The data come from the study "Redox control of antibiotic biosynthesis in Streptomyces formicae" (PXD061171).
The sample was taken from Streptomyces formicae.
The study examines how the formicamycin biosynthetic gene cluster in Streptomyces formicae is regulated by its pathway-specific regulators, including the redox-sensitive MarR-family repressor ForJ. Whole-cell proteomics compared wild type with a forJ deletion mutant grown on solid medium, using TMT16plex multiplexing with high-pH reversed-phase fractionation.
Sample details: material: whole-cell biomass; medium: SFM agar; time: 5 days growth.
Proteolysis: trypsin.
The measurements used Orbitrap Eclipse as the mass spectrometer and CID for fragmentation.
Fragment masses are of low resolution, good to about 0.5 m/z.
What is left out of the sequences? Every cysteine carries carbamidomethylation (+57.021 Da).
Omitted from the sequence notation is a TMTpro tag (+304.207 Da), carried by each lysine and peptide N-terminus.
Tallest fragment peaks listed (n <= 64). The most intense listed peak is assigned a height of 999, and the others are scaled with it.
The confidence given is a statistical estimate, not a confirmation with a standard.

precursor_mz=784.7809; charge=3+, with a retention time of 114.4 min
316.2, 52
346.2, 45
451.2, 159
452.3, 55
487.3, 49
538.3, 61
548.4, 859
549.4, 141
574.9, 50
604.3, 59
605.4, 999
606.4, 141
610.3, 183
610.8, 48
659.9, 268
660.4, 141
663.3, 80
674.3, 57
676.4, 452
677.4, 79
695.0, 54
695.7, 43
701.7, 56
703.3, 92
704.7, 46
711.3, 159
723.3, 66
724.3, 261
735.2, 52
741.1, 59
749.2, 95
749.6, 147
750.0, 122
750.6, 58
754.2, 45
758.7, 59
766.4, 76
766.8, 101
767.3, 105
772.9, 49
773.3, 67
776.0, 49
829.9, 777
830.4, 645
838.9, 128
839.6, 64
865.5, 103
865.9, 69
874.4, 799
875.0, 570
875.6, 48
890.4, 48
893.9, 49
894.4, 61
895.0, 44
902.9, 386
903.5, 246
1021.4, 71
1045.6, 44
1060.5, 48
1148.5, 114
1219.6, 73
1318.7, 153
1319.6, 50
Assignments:
y3: 605.4
y2: 548.4
b16++: 874.4
b15-H2O++: 829.9
y4: 676.4
b17++: 902.9
b11++ or y11++: 659.9
y12++: 724.3
b10++: 610.3
y1: 451.2
b11: 1318.7
y2 iso1: 549.4
y3 iso1: 606.4
b15++: 838.9
b9: 1148.5
b16-H2O++: 865.5
b12++: 703.3
b4: 663.3
y4 iso1: 677.4
b10: 1219.6
y1 iso1: 452.3
b9++: 574.9
b11 iso1: 1319.6
Interpretation: GTLSGGEEIAVSGTLAGPK - high
Modifications: only the fixed ones; Formula: C90[13C]14H176N22[15N]4O34; Calculated mass: 2351.3193 Da; Precursor mass error: +0.7 ppm; Bond coverage: 10 of 18; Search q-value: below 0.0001; Protein's organism: Streptomyces formicae; Precursor neutral mass: 2351.321 Da; Order not shown by the fragments: G1-S4, G5-E7, E8-I9, G13-L15